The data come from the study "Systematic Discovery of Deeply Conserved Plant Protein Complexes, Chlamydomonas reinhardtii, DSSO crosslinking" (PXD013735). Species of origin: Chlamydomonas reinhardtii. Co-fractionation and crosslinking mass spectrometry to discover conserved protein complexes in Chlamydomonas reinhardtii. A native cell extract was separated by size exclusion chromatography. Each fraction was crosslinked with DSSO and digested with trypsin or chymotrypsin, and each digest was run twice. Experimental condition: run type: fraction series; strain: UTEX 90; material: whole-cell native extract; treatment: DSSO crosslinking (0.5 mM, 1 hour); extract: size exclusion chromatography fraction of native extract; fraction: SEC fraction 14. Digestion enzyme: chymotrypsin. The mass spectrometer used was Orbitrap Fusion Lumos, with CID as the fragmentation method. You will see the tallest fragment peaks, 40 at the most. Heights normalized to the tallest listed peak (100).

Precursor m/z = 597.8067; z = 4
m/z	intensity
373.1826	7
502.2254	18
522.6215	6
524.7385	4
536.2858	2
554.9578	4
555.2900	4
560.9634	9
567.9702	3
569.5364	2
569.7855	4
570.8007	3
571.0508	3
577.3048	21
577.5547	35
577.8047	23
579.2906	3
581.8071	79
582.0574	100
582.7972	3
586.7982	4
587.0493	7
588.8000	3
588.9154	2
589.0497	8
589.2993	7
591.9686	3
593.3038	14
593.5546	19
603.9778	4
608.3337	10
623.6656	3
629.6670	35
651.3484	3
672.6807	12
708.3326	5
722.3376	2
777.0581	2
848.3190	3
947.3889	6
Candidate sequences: {"RTDEIRRSKPTPQDEM[+15.9949]RSGL": "90%"}
Calculated monoisotopic mass: 2387.1976 Da | Precursor mass error: +0.1 ppm | Share of listed intensity explained: 66% | Bonds covered: 7 of 19 | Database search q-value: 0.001 | Precursor neutral mass: 2387.198 Da | Order taken from the database: R1-D3, R6-T11, P12-Q13, M16-L20
Annotation: 373.18 b3; 502.23 b4; 522.62 b13³⁺; 524.74 y9²⁺; 560.96 b14³⁺; 579.29 y5; 581.81 precursor-CH4SO⁴⁺; 582.06 precursor-CH4SO⁴⁺ M+1; 591.97 y15³⁺; 593.30 precursor-H2O⁴⁺; 593.55 precursor-NH3⁴⁺; 603.98 b15³⁺; 629.67 y16³⁺; 672.68 y17³⁺; 708.33 y6